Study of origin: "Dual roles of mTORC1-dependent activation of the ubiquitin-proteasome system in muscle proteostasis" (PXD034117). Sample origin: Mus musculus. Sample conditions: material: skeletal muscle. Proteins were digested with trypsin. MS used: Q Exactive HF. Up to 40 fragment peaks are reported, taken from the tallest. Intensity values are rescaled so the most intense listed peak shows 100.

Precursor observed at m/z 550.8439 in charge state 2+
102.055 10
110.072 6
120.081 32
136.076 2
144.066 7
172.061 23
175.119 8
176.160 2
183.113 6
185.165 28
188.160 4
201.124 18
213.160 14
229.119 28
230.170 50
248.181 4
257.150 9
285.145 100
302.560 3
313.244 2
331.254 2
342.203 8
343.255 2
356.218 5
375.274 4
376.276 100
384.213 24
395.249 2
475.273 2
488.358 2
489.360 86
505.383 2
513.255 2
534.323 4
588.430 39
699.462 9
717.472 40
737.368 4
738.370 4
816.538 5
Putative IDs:
1. [+42.0106]-ELVEVLK[+229.1629], probability 85%
2. [+42.0106]-ELVEVIK[+229.1629], probability 15%
Mass alone cannot separate the I and L versions.
Calculated monoisotopic mass: 1099.6692 Da | Error: +3.7 ppm | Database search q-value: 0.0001
Explained peaks (first sequence):
* 376.276 = y1+
* 489.360 = y2+
* 588.430 = y3+
* 717.472 = y4+
* 816.538 = y5+
* 172.061 = b1+
* 285.145 = b2+
* 384.213 = b3+
* 513.255 = b4+
* 699.462 = y4-H2O+
* 144.066 = a1+
* 257.150 = a2+
* 356.218 = a3+
* 185.165 = int(LV-CO)
* 201.124 = int(VE-CO)
* 213.160 = int(LV)
* 229.119 = int(VE)
* 342.203 = int(LVE)
* 102.055 = Imm-E
* 230.170 = whole tag